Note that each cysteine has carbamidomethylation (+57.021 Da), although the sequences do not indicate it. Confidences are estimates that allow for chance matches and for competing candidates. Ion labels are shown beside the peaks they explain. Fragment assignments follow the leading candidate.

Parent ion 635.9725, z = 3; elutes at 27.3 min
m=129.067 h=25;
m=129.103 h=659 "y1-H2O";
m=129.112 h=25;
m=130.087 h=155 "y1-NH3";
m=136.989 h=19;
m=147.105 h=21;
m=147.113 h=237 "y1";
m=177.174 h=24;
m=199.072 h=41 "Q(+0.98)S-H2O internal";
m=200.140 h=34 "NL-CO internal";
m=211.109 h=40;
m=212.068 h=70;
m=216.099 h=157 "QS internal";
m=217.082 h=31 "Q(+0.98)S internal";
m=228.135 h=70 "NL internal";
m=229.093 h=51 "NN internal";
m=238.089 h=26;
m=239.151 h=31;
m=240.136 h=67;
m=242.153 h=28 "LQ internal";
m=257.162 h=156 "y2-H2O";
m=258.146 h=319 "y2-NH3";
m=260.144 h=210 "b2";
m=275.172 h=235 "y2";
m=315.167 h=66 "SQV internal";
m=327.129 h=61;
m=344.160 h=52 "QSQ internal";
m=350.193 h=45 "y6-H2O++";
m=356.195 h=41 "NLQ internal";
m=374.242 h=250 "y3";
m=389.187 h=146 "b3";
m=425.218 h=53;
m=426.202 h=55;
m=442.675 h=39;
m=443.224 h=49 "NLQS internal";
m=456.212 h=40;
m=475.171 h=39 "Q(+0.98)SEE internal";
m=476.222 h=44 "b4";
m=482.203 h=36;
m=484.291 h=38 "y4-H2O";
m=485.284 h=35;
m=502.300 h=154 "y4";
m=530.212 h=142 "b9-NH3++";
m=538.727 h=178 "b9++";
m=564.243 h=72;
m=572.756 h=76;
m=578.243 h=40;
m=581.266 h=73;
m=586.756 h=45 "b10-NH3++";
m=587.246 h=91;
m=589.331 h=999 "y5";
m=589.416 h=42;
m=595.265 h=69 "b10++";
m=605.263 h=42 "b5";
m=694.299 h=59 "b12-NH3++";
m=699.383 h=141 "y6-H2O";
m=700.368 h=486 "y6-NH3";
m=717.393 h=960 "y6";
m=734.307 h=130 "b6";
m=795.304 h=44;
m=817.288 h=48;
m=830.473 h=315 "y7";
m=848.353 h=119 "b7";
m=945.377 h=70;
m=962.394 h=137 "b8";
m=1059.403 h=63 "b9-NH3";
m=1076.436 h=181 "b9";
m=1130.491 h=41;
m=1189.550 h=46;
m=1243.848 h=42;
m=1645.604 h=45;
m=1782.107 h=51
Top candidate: MKQ(+0.98)SEENNNLQSQVQK
Probability correct: 0.99
Modified residues: deamidation on Q3
Chemical formula: C76H128N24O31S
Mass error: +3.1 ppm
Explained intensity: 84%
From protein: Retrotransposon-derived protein PEG10 (PEG10, Q86TG7)
Position in protein: 21-36
Taxon: Homo sapiens
Observed mass: 1904.896 Da
Order not fixed by the main ion series: M1-K2

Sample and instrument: Origin (species): Homo sapiens. The data were collected using HCD fragmentation.